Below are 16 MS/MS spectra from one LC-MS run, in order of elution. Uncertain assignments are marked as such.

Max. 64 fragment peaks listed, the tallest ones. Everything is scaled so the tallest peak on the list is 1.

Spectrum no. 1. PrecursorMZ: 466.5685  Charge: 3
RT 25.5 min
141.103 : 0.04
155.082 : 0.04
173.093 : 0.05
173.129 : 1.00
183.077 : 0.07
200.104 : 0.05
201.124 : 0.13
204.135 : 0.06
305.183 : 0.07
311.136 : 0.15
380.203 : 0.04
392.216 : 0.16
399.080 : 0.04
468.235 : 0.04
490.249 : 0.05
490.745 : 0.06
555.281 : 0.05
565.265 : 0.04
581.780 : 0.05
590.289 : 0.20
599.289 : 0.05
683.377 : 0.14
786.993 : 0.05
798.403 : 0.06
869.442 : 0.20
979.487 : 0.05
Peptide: unassigned
Neutral mass: 1396.684 Da

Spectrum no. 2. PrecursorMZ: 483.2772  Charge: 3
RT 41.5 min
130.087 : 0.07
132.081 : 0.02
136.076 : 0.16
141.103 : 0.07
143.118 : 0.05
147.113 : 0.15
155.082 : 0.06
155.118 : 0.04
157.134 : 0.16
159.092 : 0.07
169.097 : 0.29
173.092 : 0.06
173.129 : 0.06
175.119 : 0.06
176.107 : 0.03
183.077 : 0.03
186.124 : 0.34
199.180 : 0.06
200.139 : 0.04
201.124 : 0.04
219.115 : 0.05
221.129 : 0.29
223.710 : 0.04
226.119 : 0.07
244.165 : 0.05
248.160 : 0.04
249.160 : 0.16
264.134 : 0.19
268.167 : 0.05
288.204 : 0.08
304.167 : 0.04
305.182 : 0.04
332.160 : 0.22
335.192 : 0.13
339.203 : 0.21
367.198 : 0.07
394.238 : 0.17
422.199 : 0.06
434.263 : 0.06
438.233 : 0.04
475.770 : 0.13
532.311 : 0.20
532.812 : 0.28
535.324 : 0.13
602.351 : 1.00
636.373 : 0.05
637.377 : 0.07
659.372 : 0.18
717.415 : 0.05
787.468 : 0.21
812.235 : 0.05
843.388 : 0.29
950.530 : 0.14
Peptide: EAAILYK[+57.0215]PAVSTK
P(correct): 75%
Runners-up: none close
Neutral mass: 1446.810 Da
Explained peaks:
- 130.087: y1-17
- 136.076: imm Y
- 141.103: internal PA-28
- 147.113: y1
- 159.092: y3-18^2
- 169.097: internal PA
- 173.092: a2
- 183.077: b2-18
- 248.160: y2
- 268.167: internal PAV
- 335.192: y3
- 367.198: b4-18
- 394.238: y7^2
- 434.263: y4
- 475.770: y8^2
- 532.311: y9^2
- 602.351: y6
- 787.468: y7
- 950.530: y8

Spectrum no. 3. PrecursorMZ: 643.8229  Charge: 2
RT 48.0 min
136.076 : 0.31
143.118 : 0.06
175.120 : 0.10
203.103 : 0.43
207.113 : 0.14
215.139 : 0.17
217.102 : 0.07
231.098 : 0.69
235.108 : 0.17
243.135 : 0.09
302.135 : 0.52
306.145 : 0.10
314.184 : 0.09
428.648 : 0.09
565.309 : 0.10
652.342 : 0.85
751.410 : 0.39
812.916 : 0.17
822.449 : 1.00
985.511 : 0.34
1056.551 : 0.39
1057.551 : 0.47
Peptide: TEAYAVSSFK[+27.9949]R
P(correct): 90%
Runners-up: none close
Mods: formylation on K10; Molecular formula: C57H87N15O19; Bonds covered: 7 of 10; Taxon: Mus musculus; Neutral mass: 1285.631 Da
Explained peaks:
- 136.076: imm Y
- 175.120: y1
- 203.103: a2
- 207.113: internal AY-28
- 231.098: b2
- 235.108: internal AY
- 302.135: b3
- 306.145: internal AYA
- 314.184: y2-17
- 565.309: y4
- 652.342: y5
- 751.410: y6
- 822.449: y7
- 985.511: y8
- 1056.551: y9
- 1057.551: y9 M+1

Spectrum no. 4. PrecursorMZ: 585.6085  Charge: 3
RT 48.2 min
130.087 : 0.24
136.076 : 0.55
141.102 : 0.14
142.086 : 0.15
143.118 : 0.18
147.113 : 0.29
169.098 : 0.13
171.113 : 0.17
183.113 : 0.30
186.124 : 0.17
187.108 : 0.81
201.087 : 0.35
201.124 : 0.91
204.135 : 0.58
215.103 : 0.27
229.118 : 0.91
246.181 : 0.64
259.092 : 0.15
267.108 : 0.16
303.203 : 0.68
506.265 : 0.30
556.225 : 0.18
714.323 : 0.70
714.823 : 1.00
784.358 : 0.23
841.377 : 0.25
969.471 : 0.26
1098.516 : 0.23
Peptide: IDVAEEEK[+57.0215]YDMEVK
P(correct): 35%
Runners-up: IDVAEEEKYD[+57.0215]MEVK [30%]
Neutral mass: 1753.804 Da
Explained peaks under the best match:
- 130.087: y1-17
- 136.076: imm Y
- 143.118: internal VA-28
- 147.113: y1
- 171.113: internal VA
- 187.108: internal DV-28
- 201.087: internal AE
- 201.124: a2
- 215.103: internal DV
- 229.118: b2
- 246.181: y2
- 259.092: internal EE
- 506.265: y4
- 714.323: y11^2
- 714.823: y11^2 M+1
- 784.358: y6
- 969.471: y7
- 1098.516: y8

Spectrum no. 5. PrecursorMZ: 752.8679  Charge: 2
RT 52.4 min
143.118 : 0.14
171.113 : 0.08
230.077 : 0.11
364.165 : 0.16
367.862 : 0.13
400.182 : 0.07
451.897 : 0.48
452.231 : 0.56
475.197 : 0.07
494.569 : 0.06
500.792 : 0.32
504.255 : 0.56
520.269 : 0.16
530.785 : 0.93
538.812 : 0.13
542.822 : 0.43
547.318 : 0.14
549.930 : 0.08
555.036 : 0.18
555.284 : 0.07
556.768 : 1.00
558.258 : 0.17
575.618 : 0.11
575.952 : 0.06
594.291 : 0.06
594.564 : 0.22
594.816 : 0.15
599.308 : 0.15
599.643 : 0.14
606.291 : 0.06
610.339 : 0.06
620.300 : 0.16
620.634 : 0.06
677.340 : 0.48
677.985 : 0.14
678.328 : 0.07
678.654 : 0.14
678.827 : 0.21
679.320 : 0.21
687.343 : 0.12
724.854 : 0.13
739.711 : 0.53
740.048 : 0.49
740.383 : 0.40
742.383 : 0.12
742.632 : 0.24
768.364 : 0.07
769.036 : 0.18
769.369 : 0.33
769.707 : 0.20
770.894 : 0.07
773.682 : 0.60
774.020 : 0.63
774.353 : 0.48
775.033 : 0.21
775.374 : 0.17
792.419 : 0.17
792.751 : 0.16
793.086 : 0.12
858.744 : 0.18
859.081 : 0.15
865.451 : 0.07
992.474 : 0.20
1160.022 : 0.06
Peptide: AVNDLGTVEIEC[+57.0215]K[+57.0215]
P(correct): 30%
Runners-up: AVNDLGTVEIE[+57.0215]C[+57.0215]K [10%]
Neutral mass: 1503.721 Da
Explained peaks under the best match:
- 143.118: a2
- 171.113: b2
- 364.165: y2
- 400.182: b4
- 475.197: y3-18
- 606.291: y4
- 992.474: y8

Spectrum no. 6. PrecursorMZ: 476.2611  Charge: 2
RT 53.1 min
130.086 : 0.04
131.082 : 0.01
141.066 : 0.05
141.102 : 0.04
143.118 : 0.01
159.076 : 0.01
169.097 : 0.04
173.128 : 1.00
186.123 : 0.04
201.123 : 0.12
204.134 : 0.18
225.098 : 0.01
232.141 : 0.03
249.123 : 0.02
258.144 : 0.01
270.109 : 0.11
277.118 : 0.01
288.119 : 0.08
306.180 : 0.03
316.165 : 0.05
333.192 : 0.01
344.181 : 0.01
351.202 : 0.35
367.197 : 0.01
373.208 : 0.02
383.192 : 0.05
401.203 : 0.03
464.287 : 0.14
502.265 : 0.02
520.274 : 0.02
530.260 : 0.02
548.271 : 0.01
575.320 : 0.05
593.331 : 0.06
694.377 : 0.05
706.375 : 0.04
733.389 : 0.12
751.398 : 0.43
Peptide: none found
Neutral mass: 950.508 Da

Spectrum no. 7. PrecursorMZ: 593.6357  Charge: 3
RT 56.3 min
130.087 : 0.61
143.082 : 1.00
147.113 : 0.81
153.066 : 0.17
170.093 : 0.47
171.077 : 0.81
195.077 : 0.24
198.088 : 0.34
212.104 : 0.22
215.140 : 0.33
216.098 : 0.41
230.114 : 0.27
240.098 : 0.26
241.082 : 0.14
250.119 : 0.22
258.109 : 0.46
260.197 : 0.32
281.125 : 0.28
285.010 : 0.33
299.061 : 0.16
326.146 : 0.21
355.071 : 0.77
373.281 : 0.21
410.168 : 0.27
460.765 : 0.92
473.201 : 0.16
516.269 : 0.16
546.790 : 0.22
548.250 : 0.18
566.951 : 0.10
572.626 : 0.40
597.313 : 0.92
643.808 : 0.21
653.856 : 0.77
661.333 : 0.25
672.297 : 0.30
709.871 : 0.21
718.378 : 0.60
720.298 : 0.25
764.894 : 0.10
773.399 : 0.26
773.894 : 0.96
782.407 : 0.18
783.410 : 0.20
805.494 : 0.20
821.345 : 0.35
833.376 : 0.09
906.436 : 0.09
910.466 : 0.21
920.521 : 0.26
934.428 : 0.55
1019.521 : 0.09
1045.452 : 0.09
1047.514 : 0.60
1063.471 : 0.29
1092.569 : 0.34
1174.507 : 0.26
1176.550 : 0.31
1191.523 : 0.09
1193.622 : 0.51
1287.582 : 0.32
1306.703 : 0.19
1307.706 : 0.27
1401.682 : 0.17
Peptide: [+57.0215]-GTQEITGDDRFELIK
P(correct): 70%
Runners-up: none close
Neutral mass: 1777.885 Da
Explained peaks:
- 130.087: y1-17
- 147.113: y1
- 198.088: b2-18
- 212.104: internal TQ-18
- 215.140: internal IT
- 216.098: b2
- 230.114: internal TQ
- 240.098: internal QE-18
- 258.109: internal QE
- 260.197: y2
- 326.146: b3-18
- 373.281: y3
- 460.765: y7^2
- 473.201: b4
- 546.790: y9^2
- 548.250: internal DRFE
- 597.313: y10^2
- 653.856: y11^2
- 718.378: y12^2
- 773.399: y13-18^2
- 773.894: y13-17^2
- 782.407: y13^2
- 805.494: y6
- 920.521: y7
- 1092.569: y9
- 1193.622: y10
- 1306.703: y11
- 1307.706: y11 M+1

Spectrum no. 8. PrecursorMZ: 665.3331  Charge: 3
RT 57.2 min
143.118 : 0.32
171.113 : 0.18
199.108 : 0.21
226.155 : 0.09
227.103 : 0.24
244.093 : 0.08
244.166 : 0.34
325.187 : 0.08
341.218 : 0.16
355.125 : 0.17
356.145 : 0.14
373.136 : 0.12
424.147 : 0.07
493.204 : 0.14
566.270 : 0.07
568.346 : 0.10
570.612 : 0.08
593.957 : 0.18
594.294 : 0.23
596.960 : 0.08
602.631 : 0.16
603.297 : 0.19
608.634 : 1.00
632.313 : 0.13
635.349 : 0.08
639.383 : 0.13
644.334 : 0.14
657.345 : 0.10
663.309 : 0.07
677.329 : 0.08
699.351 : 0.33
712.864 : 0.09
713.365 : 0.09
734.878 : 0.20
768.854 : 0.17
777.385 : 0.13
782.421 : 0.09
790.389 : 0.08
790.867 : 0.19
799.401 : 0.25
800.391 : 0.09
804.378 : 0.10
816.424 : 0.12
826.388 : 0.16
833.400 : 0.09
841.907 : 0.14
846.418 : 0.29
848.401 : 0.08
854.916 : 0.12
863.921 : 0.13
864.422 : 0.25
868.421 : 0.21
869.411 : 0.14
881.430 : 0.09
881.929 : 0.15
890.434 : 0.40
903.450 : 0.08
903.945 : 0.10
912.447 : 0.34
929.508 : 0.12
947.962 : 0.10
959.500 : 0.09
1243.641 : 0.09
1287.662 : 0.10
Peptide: unknown
Neutral mass: 1992.977 Da

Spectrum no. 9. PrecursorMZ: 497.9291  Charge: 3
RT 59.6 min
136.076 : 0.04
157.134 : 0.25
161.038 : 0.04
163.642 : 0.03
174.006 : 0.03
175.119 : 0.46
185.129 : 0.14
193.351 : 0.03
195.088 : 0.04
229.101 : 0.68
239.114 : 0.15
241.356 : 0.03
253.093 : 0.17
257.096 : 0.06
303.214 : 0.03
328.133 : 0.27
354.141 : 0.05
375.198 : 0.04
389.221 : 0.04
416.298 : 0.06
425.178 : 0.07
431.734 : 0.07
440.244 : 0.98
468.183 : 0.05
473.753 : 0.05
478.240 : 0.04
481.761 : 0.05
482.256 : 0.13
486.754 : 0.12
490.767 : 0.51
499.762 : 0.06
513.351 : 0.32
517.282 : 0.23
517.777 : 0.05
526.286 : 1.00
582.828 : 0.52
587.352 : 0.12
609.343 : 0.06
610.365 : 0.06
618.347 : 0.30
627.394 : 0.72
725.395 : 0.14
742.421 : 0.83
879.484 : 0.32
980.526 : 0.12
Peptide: not identified
Neutral mass: 1490.765 Da

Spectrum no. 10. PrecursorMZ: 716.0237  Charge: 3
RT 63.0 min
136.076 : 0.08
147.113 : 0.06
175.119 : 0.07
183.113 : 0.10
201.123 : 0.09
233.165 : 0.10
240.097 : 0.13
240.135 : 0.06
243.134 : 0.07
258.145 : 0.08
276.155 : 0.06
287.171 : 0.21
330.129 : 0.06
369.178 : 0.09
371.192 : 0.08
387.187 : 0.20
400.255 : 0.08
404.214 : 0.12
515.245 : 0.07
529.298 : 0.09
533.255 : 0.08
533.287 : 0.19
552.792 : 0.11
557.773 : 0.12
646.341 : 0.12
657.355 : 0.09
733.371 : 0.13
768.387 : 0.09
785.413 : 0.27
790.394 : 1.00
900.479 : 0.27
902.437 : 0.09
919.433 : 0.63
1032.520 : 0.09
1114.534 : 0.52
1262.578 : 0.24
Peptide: [+57.0215]-TKLEQQVDDLEGSLEQEK
P(correct): 70%
Runners-up: none close
Neutral mass: 2145.049 Da
Explained peaks:
- 147.113: y1
- 183.113: internal SL-18
- 201.123: internal SL
- 243.134: internal LE
- 258.145: y2-18
- 276.155: y2
- 287.171: b2
- 330.129: internal VDD
- 371.192: internal LEQ
- 387.187: y3-17
- 400.255: b3
- 404.214: y3
- 515.245: y4-18
- 529.298: b4
- 533.255: y4
- 557.773: b9^2
- 646.341: y5
- 657.355: b5
- 733.371: y6
- 768.387: b6-17
- 785.413: b6
- 790.394: y7
- 919.433: y8
- 1032.520: y9
- 1114.534: b9
- 1262.578: y11

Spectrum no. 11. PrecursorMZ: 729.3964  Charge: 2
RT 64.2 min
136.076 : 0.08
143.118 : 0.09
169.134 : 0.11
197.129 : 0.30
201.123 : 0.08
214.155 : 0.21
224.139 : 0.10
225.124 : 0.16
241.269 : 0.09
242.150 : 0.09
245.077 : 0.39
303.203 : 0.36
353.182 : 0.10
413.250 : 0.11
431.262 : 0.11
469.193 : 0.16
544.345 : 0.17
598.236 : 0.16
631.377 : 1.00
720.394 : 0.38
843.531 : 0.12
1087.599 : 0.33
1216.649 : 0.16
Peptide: QLEDELVSLQK[+27.9949]K
P(correct): 85%
Runners-up: QLEDELVSLQKK[+27.9949] [5%]
Mods: formylation on K11; Molecular formula: C63H108N16O23; Bonds covered: 7 of 11; Taxon: Mus musculus; Neutral mass: 1456.778 Da
Explained peaks under the best match:
- 201.123: internal SL
- 214.155: a2
- 224.139: b2-18
- 225.124: b2-17
- 242.150: b2
- 245.077: internal ED
- 303.203: y2
- 353.182: b3-18
- 413.250: y3-18
- 431.262: y3
- 469.193: b4-17
- 544.345: y4
- 598.236: b5-17
- 631.377: y5
- 720.394: prec-18^2
- 843.531: y7
- 1087.599: y9
- 1216.649: y10

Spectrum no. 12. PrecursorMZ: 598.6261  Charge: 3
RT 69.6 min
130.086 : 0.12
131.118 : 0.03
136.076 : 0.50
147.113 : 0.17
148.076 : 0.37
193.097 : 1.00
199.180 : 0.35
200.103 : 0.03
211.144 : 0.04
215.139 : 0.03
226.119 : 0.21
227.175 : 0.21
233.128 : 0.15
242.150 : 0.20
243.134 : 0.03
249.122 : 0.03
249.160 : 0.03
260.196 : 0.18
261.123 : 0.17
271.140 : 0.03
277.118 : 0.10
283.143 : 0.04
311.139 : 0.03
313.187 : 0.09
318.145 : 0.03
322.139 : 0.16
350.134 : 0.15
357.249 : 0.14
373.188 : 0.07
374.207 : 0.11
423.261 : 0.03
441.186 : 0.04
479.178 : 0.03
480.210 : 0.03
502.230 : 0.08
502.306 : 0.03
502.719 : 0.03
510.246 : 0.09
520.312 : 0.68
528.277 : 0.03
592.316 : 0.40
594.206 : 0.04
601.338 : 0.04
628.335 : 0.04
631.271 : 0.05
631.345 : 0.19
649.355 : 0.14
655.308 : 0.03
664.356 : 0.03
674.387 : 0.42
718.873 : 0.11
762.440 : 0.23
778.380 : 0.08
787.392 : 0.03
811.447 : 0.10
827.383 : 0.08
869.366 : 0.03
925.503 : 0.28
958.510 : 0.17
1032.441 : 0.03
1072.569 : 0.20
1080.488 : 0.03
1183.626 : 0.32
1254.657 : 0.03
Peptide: [+57.0215]-YEEDKFYLEPYLK
P(correct): 90%
Runners-up: none close
Mods: carbamidomethylation on the N-terminus; Molecular formula: C86H120N16O26; Bonds covered: 12 of 12; Taxon: Mus musculus; Neutral mass: 1792.856 Da
Explained peaks:
- 130.086: y1-17
- 136.076: imm Y
- 147.113: y1
- 193.097: a1
- 215.139: internal LE-28
- 233.128: internal PY-28
- 243.134: internal LE
- 260.196: y2
- 261.123: internal PY
- 283.143: internal FY-28
- 311.139: internal FY
- 322.139: a2
- 350.134: b2
- 374.207: internal PYL
- 423.261: y3
- 479.178: b3
- 502.306: y4-18
- 520.312: y4
- 528.277: y8-17^2
- 594.206: b4
- 631.345: y5-18
- 649.355: y5
- 762.440: y6
- 778.380: y12-18^2
- 787.392: y12^2
- 869.366: b6
- 925.503: y7
- 1072.569: y8

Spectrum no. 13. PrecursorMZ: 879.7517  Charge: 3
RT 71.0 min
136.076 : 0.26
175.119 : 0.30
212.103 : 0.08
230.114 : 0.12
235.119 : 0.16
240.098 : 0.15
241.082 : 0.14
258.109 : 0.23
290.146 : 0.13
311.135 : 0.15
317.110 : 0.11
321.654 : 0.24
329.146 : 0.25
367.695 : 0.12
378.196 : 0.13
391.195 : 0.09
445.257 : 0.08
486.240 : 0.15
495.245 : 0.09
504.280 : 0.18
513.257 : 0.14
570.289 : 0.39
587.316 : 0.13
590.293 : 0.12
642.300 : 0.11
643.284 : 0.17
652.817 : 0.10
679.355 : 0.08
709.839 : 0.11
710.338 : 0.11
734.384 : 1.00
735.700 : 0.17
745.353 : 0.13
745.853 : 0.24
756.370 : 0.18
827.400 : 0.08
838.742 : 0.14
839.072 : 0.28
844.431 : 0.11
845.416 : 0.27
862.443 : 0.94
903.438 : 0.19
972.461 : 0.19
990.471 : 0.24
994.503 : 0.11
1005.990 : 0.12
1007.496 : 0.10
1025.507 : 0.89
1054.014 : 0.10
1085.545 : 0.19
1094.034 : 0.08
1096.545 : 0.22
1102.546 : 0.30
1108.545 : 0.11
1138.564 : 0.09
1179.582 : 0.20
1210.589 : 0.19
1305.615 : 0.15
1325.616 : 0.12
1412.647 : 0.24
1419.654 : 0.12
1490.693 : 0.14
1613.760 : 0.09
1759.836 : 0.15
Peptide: QEAPPHIFSISDNAYQFM[+57.0215]LTDR
P(correct): 40%
Runners-up: none close
Neutral mass: 2636.233 Da
Explained peaks:
- 136.076: imm Y
- 175.119: y1
- 230.114: a2
- 240.098: b2-18
- 241.082: b2-17
- 258.109: b2
- 290.146: y2
- 311.135: b3-18
- 317.110: internal SDN
- 321.654: b6-18^2
- 329.146: b3
- 378.196: b7-18^2
- 391.195: y3
- 445.257: internal PPHI
- 495.245: b9-18^2
- 504.280: y4
- 642.300: b6-18
- 643.284: b6-17
- 652.817: b12-18^2
- 679.355: internal PPHIFS
- 709.839: b13-18^2
- 710.338: b13-17^2
- 745.353: b14-18^2
- 745.853: b14-17^2
- 756.370: b7-17
- 903.438: b8-17
- 990.471: b9-17
- 1007.496: b9
- 1305.615: b12-17
- 1419.654: b13-17
- 1490.693: b14-17

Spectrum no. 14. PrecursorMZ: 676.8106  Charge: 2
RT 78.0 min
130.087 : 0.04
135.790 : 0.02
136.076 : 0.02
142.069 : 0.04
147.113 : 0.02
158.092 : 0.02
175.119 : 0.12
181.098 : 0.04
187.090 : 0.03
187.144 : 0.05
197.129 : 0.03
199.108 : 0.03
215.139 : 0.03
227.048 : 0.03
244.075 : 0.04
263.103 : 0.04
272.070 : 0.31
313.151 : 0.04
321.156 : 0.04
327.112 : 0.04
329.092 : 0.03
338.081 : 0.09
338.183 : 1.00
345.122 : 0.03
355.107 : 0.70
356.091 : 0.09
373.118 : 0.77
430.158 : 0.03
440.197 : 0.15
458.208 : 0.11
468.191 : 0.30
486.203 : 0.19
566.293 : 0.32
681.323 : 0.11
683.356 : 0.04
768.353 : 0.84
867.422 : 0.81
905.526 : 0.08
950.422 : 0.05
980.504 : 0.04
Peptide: C[+57.0215]Q[-17.0265]TLVSDIDYR
P(correct): 75%
Runners-up: none close
Neutral mass: 1351.607 Da
Explained peaks:
- 136.076: imm Y
- 158.092: y1-17
- 175.119: y1
- 187.144: internal TL-28
- 197.129: internal TL-18
- 215.139: internal TL
- 244.075: a2
- 272.070: b2
- 321.156: y2-17
- 338.183: y2
- 345.122: a3
- 355.107: b3-18
- 356.091: b3-17
- 373.118: b3
- 458.208: a4
- 468.191: b4-18
- 486.203: b4
- 566.293: y4
- 681.323: y5
- 768.353: y6
- 867.422: y7
- 980.504: y8

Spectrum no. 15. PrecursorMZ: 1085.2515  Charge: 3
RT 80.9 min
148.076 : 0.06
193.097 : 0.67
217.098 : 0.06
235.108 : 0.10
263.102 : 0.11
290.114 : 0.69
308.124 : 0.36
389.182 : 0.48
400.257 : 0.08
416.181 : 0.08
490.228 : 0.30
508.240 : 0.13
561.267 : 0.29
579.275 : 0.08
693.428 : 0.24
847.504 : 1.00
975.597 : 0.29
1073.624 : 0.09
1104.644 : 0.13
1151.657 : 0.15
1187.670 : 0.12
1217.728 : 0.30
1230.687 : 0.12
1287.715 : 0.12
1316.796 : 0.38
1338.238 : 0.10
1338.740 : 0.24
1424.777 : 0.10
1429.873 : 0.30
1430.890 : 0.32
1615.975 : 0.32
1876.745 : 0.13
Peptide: [+57.0215]-YSVTATNSAGTATENLSVIVLEKPGPPVGPVK
P(correct): 40%
Runners-up: none close
Neutral mass: 3252.733 Da
Explained peaks:
- 193.097: a1
- 290.114: b2-18
- 308.124: b2
- 389.182: b3-18
- 400.257: y4
- 416.181: internal ATEN
- 490.228: b4-18
- 508.240: b4
- 561.267: b5-18
- 579.275: b5
- 693.428: y7
- 847.504: y9
- 975.597: y10
- 1104.644: y11
- 1151.657: y23^2
- 1217.728: y12
- 1230.687: y25^2
- 1287.715: y26^2
- 1316.796: y13
- 1338.238: y27^2
- 1338.740: y27^2 M+1
- 1429.873: y14
- 1615.975: y16

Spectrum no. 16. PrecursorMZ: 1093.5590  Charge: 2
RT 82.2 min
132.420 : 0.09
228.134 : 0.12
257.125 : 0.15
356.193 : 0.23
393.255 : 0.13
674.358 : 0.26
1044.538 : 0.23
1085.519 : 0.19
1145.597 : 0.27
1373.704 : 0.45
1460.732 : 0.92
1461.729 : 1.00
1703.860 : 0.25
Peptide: NLQQEISDLTEQIAEGGK[+57.0215]R
P(correct): 20%
Runners-up: NLQQEISDLTEQIAE[+57.0215]GGKR [20%]
Neutral mass: 2185.103 Da
Explained peaks under the best match:
- 228.134: b2
- 257.125: internal QQ
- 356.193: b3
- 674.358: y6
- 1044.538: y9
- 1145.597: y10
- 1373.704: y12
- 1460.732: y13
- 1461.729: y13 M+1

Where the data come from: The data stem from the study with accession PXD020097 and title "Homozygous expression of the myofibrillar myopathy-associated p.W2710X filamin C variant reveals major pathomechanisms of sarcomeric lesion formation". This one is from Mus musculus. Sample details: material: soleus muscle fiber sarcoplasm, laser-microdissected; extract: tryptic digest. Digestion: trypsin. The experiment used Q Exactive as its mass spectrometer.